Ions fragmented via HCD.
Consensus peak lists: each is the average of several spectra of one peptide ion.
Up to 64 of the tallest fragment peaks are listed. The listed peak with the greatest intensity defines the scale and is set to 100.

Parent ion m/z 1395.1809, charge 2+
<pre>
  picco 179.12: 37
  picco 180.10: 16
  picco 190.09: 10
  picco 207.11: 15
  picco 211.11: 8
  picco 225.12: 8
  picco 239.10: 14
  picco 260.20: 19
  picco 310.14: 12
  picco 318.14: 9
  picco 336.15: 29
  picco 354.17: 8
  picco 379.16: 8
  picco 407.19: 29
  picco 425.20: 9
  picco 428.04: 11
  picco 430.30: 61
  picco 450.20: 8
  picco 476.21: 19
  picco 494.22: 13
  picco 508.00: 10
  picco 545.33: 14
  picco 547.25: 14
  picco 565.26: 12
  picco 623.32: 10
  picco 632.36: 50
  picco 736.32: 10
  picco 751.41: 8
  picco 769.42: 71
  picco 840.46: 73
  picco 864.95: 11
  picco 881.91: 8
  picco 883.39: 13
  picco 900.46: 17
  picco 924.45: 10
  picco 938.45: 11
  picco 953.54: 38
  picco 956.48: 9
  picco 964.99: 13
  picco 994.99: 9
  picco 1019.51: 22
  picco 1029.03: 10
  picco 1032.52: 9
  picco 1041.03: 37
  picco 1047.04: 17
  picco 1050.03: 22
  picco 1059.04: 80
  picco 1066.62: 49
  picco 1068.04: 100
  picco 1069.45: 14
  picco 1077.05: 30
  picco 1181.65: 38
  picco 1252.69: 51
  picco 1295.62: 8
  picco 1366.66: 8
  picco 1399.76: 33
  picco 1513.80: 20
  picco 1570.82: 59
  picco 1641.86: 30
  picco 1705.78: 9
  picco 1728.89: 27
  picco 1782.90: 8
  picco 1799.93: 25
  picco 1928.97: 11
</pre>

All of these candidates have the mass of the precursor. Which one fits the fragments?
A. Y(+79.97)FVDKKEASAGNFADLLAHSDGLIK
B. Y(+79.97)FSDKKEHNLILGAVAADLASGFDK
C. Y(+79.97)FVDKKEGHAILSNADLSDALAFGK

The answer is A.

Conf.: very strong, 99%
Matched peaks:
| m/z | ion |
|---|---|
| 840.46 | y8 |
| 769.42 | y7 |
| 430.30 | y4 |
| 1570.82 | y15 |
| 1252.69 | y12 |
| 632.36 | y6 |
| 1066.62 | y10 |
| 953.54 | y9 |
| 1181.65 | y11 |
| 1399.76 | y13 |
| 1641.86 | y16 |
| 1728.89 | y17 |
| 1799.93 | y18 |
| 1513.80 | y14 |
| 260.20 | y2 |
| 900.46 | y18^2 |
| 545.33 | y5 |
| 964.99 | y19^2 |
| 1928.97 | y19 |
| 864.95 | y17^2 |
| 1029.03 | y20^2 |
| 956.48 | y19-17^2 |
| 751.41 | y7-18 |
| 1782.90 | y18-17 |